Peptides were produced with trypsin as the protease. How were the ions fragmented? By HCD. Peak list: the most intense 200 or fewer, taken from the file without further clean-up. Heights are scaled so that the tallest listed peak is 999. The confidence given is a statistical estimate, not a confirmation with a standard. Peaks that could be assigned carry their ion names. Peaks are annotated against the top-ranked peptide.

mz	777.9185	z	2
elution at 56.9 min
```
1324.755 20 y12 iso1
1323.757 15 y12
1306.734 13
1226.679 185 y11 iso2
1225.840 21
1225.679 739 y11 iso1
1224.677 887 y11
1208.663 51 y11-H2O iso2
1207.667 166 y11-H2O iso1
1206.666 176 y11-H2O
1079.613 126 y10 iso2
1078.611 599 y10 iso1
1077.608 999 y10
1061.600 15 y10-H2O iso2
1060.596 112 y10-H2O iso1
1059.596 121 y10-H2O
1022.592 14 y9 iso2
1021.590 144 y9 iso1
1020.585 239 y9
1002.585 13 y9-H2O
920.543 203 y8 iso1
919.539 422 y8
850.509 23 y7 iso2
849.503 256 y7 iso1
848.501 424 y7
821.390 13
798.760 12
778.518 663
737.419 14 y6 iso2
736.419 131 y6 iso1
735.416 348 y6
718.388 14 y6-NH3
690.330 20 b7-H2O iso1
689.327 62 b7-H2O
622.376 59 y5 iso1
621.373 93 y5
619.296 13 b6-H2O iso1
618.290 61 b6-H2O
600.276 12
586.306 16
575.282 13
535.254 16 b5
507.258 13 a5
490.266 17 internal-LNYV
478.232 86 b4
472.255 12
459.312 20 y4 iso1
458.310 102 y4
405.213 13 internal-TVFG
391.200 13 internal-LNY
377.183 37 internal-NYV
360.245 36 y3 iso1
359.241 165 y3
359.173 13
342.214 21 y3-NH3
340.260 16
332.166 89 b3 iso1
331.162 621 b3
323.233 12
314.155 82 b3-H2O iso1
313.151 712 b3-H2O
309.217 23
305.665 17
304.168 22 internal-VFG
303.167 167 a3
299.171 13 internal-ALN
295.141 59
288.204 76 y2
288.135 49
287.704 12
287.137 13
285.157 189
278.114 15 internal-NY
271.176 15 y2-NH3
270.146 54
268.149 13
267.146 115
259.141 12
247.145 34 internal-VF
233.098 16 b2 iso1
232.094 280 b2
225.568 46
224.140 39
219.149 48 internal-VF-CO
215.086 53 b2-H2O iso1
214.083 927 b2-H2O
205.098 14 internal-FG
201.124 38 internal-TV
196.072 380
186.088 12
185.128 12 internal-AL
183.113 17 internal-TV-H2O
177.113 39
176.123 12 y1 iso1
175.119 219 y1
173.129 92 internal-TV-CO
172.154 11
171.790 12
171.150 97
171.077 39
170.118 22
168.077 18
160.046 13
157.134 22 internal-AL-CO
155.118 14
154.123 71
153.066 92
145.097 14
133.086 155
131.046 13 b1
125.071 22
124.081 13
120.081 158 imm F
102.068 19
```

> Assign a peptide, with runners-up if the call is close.
[+43.0058]-STVFGTALNYVALR
Confidence: probable

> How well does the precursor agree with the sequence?
The computed m/z is 777.9174; the error is therefore +1.4 ppm.

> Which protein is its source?
Lanosterol synthase (Lss, Q8BLN5), residues 150 to 163.